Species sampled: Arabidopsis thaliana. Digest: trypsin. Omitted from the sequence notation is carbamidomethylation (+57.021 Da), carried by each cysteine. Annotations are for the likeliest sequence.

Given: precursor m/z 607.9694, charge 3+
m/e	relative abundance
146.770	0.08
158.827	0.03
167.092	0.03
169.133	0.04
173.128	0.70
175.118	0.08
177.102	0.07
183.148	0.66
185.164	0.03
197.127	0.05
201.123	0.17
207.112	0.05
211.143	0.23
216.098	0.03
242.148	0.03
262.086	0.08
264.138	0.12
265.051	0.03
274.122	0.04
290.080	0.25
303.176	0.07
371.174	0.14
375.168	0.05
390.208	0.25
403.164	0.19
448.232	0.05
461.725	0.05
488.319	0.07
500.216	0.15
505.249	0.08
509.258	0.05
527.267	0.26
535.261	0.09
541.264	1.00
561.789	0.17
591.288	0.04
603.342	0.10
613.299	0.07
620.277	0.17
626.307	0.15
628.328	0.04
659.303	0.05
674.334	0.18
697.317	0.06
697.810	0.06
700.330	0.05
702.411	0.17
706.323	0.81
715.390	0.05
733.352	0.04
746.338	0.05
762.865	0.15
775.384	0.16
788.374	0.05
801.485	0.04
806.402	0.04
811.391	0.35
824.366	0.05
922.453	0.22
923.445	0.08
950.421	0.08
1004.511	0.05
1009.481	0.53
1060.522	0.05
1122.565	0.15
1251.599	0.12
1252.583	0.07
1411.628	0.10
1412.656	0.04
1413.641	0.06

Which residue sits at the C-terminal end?
R (arginine).

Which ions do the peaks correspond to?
{"173.128": "a2", "175.118": "y1", "183.148": "int. IP-CO", "201.123": "b2", "211.143": "int. IP", "216.098": "int. SAG", "262.086": "int. CE-CO", "264.138": "y5(2+)", "274.122": "int. IC", "290.080": "int. CE", "303.176": "y3", "371.174": "int. PIC", "390.208": "y4", "403.164": "int. ICE", "461.725": "y8(2+)", "500.216": "int. PICE", "505.249": "y9(2+)", "509.258": "y5-H2O", "527.267": "y5", "541.264": "y14(3+)", "561.789": "y10(2+)", "613.299": "int. PICEI", "626.307": "y11(2+)", "674.334": "y6", "697.317": "y12-H2O(2+)", "697.810": "y12-NH3(2+)", "700.330": "b6", "706.323": "y12(2+)", "762.865": "y13(2+)", "775.384": "y7", "811.391": "y14(2+)", "922.453": "y8", "1009.481": "y9", "1122.565": "y10", "1251.599": "y11", "1411.628": "y12"}

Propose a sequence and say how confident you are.
SIPICEISFTFHSAGR
How sure: confident, 99%
Also possible: none in contention